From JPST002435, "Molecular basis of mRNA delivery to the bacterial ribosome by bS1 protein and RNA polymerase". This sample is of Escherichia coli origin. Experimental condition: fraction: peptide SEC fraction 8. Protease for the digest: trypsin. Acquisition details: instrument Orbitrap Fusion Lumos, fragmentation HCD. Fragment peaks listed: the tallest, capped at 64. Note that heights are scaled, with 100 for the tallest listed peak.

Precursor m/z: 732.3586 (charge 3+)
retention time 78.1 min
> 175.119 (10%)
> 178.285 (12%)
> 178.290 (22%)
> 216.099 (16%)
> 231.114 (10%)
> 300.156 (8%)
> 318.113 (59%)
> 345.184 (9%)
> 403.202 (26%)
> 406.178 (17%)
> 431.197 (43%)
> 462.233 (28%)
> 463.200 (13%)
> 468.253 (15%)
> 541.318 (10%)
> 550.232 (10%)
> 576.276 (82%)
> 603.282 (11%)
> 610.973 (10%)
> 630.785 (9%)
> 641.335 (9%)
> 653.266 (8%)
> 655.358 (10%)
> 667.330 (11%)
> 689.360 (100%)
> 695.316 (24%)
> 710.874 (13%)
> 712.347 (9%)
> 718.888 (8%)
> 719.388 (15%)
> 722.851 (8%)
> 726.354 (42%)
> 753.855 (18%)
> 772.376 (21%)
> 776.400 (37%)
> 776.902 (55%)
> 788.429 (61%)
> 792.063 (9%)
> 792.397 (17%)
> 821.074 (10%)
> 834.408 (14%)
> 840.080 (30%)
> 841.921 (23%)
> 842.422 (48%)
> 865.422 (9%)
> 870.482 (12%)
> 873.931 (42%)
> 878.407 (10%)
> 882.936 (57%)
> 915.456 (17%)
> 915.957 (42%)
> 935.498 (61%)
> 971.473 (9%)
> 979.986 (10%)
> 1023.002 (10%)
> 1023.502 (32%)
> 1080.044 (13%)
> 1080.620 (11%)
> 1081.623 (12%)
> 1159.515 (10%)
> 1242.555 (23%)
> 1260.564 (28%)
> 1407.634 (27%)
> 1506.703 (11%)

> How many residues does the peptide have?
Number of residues: 20.

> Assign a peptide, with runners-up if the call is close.
MGEIPLMTDNGTFVINGTER
Posterior probability: 0.99

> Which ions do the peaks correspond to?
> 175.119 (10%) y(1)
> 178.285 (12%) ?
> 178.290 (22%) ?
> 216.099 (16%) ?
> 231.114 (10%) ?
> 300.156 (8%) GEI internal
> 318.113 (59%) b(3)
> 345.184 (9%) y(6)++
> 403.202 (26%) a(4)
> 406.178 (17%) ?
> 431.197 (43%) b(4)
> 462.233 (28%) y(4)
> 463.200 (13%) ?
> 468.253 (15%) y(8)++
> 541.318 (10%) ?
> 550.232 (10%) ?
> 576.276 (82%) y(5)
> 603.282 (11%) ?
> 610.973 (10%) ?
> 630.785 (9%) ?
> 641.335 (9%) b(6)
> 653.266 (8%) ?
> 655.358 (10%) ?
> 667.330 (11%) ?
> 689.360 (100%) y(6)
> 695.316 (24%) ?
> 710.874 (13%) ?
> 712.347 (9%) y(13)++
> 718.888 (8%) ?
> 719.388 (15%) ?
> 722.851 (8%) ?
> 726.354 (42%) precursor-H2O+++
> 753.855 (18%) ?
> 772.376 (21%) b(7)
> 776.400 (37%) ?
> 776.902 (55%) ?
> 788.429 (61%) y(7)
> 792.063 (9%) ?
> 792.397 (17%) ?
> 821.074 (10%) ?
> 834.408 (14%) y(15)++
> 840.080 (30%) ?
> 841.921 (23%) ?
> 842.422 (48%) ?
> 865.422 (9%) ?
> 870.482 (12%) ?
> 873.931 (42%) y(16)-H2O++
> 878.407 (10%) ?
> 882.936 (57%) y(16)++
> 915.456 (17%) ?
> 915.957 (42%) ?
> 935.498 (61%) y(8)
> 971.473 (9%) ?
> 979.986 (10%) ?
> 1023.002 (10%) ?
> 1023.502 (32%) y(19)-H2O++
> 1080.044 (13%) ?
> 1080.620 (11%) ?
> 1081.623 (12%) ?
> 1159.515 (10%) b(11)
> 1242.555 (23%) b(12)-H2O
> 1260.564 (28%) b(12)
> 1407.634 (27%) b(13)
> 1506.703 (11%) b(14)

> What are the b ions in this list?
b3, b4, b6, b7, b11, b12, b13 and b14.